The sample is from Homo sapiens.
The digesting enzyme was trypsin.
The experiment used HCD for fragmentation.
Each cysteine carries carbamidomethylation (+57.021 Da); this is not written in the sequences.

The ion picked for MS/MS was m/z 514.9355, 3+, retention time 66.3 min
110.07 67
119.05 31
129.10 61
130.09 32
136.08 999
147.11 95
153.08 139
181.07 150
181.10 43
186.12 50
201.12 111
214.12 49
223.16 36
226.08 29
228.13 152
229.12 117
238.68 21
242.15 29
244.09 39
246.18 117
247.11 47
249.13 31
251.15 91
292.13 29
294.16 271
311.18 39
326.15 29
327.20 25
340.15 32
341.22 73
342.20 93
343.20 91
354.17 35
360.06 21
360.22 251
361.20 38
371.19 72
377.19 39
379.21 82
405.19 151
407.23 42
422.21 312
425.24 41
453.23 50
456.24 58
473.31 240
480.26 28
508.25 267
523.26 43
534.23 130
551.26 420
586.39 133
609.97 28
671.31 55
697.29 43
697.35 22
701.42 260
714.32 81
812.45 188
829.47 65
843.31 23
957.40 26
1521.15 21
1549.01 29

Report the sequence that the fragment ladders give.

Precursor at m/z 514.9355 and 3+, hence neutral mass 1541.785 Da.

y fragments, read from the C-terminus, starting with one water and one proton (19.018):
y1 147.11: +128.09 = K
y2 246.18: +99.07 = V
y3 360.22: +114.04 = N
y4 473.31: +113.09 = L/I
y5 586.39: +113.08 = L/I
y6 701.42: +115.03 = D
y7 829.47: +128.05 = Q
Interval from the last y ion to the full peptide (MH+): 713.32 = an unassigned stretch

Reading the b ions from the N-terminus, with a proton (1.007) as the start:
b1 181.07: +180.06 = H with the terminal +43.01
b2 294.16: +113.09 = L/I
b3 422.21: +128.05 = Q
b4 551.26: +129.05 = E
b5 714.32: +163.06 = Y
b7 957.40: +243.08 = tentatively D + Q, or E + N, order unknown

The peptide comes out as (carb)-HLQEYQDLLNVK, calculated mass 1541.784 Da. Note that the steps do not separate L from I.

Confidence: 99%
Assigned peaks: 110.07 H immonium; 129.10 y1-H2O; 130.09 y1-NH3; 136.08 Y immonium; 147.11 y1; 153.08 a1; 181.07 b1; 186.12 internal-NV-CO; 201.12 internal-DL-CO; 214.12 internal-NV; 228.13 internal-LN; 229.12 internal-DL; 242.15 internal-LQ; 244.09 internal-QD; 246.18 y2; 292.13 internal-YQ; 294.16 b2; 327.20 internal-LNV; 341.22 internal-LLN; 342.20 internal-DLL; 343.20 y3-NH3; 360.22 y3; 371.19 internal-LQE; 405.19 b3-NH3; 422.21 b3; 456.24 internal-DLLN; 473.31 y4; 523.26 a4; 534.23 b4-NH3; 551.26 b4; 586.39 y5; 697.29 b5-NH3; 701.42 y6; 714.32 b5; 812.45 y7-NH3; 829.47 y7; 957.40 b7